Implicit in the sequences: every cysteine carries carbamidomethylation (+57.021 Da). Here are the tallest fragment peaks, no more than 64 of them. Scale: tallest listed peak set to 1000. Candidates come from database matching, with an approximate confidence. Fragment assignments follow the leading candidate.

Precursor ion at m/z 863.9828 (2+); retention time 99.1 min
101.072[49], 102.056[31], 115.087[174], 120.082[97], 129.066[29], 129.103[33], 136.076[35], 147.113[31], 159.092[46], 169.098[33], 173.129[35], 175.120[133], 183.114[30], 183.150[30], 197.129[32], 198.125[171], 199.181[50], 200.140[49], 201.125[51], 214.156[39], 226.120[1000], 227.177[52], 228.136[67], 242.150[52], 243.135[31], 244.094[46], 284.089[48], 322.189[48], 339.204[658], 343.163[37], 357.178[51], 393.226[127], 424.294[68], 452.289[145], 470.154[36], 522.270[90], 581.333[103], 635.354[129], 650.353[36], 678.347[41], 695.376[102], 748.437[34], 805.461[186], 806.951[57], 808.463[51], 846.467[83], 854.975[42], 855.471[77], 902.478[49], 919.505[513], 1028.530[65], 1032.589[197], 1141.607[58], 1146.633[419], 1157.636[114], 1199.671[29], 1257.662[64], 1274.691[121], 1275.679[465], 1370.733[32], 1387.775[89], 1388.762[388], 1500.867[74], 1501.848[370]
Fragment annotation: 175.12 -> y1 +R | 322.19 -> y2 +F | 393.23 -> y3 +A | 522.27 -> y4 +E | 635.35 -> y5 +I | 748.44 -> y6 +I | 805.46 -> y7 +G | 919.51 -> y8 +N | 1032.59 -> y9 +I | 1146.63 -> y10 +N | 1275.68 -> y11 +Q[Deamidated] | 1388.76 -> y12 +L | 1501.85 -> y13 +L | 226.12 -> b2 +PQ | 339.20 -> b3 +L | 452.29 -> b4 +L | 581.33 -> b5 +Q[Deamidated] | 695.38 -> b6 +N | 808.46 -> b7 +I | 902.48 -> y8-17 | 1257.66 -> y11-18 | 806.95 -> y14-17^2+ | 678.35 -> b6-17 | 1387.78 -> b13-18 | 198.13 -> a2 | 424.29 -> a4 | 854.98 -> parent-18^2+ | 855.47 -> parent-17^2+ | 199.18 -> LL-28 internal | 200.14 -> NI-28 internal | 214.16 -> QL-28 internal | 227.18 -> LL internal | 228.14 -> NI internal | 242.15 -> QL internal | 243.14 -> LQ[Deamidated] internal | 244.09 -> Q[Deamidated]N internal | 357.18 -> LQ[Deamidated]N internal | 101.07 -> imm Q | 102.06 -> imm E | 120.08 -> imm F
Likeliest peptide: PQLLQ[Deamidated]NINGIIEAFR
Estimated confidence: 0.99
Molecular formula: C78H127N21O23
Mass error: +5.6 ppm
Share of listed intensity explained: 83%
Protein: Cornulin (CRNN, Q9UBG3)
Observed mass: 1725.951 Da
Stretches of unproven order: P1-Q2

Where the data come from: Sample species: Homo sapiens. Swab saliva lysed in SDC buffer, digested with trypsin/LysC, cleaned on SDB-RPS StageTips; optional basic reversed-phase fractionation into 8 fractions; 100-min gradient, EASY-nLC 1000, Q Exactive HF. Sample conditions: material: saliva; clinical group: healthy. Cleavage enzyme: trypsin. Dissociation method: HCD.